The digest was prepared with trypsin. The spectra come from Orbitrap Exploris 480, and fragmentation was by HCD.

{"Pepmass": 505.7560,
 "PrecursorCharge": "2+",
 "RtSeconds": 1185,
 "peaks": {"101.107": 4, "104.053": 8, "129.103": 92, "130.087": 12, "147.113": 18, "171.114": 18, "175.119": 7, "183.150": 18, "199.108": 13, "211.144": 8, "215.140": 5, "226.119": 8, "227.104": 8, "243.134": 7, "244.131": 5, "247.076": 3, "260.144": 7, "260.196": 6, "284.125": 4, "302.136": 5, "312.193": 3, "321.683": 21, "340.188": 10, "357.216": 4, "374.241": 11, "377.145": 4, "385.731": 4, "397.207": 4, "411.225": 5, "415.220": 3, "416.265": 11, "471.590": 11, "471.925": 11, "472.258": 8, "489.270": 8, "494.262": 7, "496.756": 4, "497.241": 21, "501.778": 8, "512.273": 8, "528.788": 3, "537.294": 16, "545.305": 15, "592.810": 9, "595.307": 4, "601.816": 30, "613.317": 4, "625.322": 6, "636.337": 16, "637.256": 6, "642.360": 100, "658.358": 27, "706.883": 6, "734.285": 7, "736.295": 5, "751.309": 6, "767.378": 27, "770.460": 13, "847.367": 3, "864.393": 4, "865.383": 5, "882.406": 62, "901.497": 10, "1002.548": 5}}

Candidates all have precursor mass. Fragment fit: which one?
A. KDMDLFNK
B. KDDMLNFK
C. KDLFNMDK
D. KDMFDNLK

KDMFDNLK, option D.

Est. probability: 0.99
Identified fragments: y1 at 147.113; y2 at 260.196; y3 at 374.241; y4 at 489.270; y5 at 636.337; y6 at 767.378; y7 at 882.406; b2 at 244.131; b6 at 751.309; b7 at 864.393; y1-H2O at 129.103; y1-NH3 at 130.087; y3-NH3 at 357.216; y7-NH3 at 865.383; b2-H2O at 226.119; b2-NH3 at 227.104; b6-NH3 at 734.285; b7-NH3 at 847.367; a1 at 101.107; precursor-NH3 2+ at 497.241; FDN internal at 377.145; immonium M at 104.053
Likely co-fragmented peptide: TPLEATMKPELQR (3+), giving y1 at 175.119; b2 at 199.108; b3 at 312.193; y3 at 416.265; b5 at 512.273; y4 at 545.305; b6 at 613.317; y5 at 642.360; y7 at 901.497; y8 at 1002.548